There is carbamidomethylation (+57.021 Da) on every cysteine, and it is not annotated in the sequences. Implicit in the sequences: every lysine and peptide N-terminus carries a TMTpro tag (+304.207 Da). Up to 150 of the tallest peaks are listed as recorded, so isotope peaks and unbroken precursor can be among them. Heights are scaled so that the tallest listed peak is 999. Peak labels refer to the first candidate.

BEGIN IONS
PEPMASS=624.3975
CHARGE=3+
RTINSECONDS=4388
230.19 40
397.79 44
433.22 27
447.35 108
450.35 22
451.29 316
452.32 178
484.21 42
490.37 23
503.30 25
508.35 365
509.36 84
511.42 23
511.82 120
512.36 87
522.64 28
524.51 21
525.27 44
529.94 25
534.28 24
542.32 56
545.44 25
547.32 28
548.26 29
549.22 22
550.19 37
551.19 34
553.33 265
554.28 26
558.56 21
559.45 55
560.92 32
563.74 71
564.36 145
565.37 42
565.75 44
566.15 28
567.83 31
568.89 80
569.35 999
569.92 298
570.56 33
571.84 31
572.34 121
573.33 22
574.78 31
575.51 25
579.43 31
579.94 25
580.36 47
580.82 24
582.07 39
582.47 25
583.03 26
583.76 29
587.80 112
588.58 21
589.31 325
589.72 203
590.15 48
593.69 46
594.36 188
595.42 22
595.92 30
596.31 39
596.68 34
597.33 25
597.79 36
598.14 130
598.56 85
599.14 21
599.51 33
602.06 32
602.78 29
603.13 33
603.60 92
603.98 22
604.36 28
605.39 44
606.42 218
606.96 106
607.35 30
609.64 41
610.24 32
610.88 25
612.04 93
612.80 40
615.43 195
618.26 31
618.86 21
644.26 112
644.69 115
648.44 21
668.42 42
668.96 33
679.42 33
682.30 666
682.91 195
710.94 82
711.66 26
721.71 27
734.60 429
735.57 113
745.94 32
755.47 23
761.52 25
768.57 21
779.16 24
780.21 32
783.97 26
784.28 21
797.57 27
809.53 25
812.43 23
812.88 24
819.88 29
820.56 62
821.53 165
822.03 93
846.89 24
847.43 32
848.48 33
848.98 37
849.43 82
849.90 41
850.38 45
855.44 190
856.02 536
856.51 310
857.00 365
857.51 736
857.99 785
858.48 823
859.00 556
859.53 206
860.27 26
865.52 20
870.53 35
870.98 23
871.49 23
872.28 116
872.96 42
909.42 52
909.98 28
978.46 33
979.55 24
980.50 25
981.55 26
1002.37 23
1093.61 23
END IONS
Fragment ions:
451.29	y1+ +K
508.35	y2+ +G
734.60	y4+ +LL
849.43	y5+ +D
447.35	b3++ +GKV
511.82	b4++ +E
569.35	b5++ +D
682.30	b7++ +LL
710.94	b8++ +G
509.36	y2+ isotope
735.57	y4+ isotope
Peptide candidates:
* GKVEDLLGK 98%
Mods: only the fixed ones
Precursor mass error: -0.1 ppm
Explained intensity: 23%
Taxon: Streptomyces formicae
Observed mass: 1870.171 Da

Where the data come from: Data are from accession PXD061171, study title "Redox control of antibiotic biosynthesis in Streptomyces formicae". Material from Streptomyces formicae was analysed. The proteins had been digested by trypsin. Which instrument and fragmentation? Orbitrap Eclipse and CID. The fragment scans are low resolution (about ±0.5 m/z).